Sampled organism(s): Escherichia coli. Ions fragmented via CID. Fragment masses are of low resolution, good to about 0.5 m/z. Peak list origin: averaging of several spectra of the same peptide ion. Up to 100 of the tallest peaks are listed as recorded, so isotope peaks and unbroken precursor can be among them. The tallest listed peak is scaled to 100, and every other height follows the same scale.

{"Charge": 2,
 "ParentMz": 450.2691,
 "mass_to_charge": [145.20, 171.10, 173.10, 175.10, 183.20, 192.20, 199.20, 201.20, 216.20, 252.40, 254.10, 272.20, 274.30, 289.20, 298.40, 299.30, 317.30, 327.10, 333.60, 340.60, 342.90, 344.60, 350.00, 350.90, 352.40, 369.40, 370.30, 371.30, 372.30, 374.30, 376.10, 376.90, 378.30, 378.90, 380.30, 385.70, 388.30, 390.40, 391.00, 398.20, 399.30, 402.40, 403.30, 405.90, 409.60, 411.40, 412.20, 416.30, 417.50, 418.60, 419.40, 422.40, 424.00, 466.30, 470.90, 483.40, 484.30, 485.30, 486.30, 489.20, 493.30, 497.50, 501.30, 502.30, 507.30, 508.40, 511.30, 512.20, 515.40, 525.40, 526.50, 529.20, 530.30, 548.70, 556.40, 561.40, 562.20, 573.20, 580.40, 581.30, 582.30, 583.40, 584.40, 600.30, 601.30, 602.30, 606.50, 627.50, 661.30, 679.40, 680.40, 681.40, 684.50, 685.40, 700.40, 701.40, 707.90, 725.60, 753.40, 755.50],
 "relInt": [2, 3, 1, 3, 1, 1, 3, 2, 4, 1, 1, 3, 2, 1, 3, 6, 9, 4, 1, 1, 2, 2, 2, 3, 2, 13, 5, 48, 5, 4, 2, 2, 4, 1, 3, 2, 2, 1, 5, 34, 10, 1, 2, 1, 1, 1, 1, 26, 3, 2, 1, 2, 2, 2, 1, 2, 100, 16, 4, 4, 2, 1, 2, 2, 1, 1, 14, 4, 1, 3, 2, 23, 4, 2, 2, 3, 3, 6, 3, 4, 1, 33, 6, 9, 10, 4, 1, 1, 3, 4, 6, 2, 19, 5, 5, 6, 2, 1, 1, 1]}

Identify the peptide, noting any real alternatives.
SGATVIPVR
P(correct): 99%

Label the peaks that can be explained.
175.10 y_1, 274.30 y_2, 371.30 y_3, 484.30 y_4, 583.40 y_5, 684.50 y_6, 216.20 b_3, 317.30 b_4, 416.30 b_5, 369.40 y_7-H2O^2+, 511.30 b_6-H2O, 388.30 a_5, 372.30 y_3 iso1, 485.30 y_4 iso1, 512.20 b_6-H2O iso1, 584.40 y_5 iso1, 685.40 y_6 iso1

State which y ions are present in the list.
y1, y2, y3, y4, y5 and y6.

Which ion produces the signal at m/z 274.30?
m/z 274.30 is y_2: the last 2 residues (VR), charge 1+.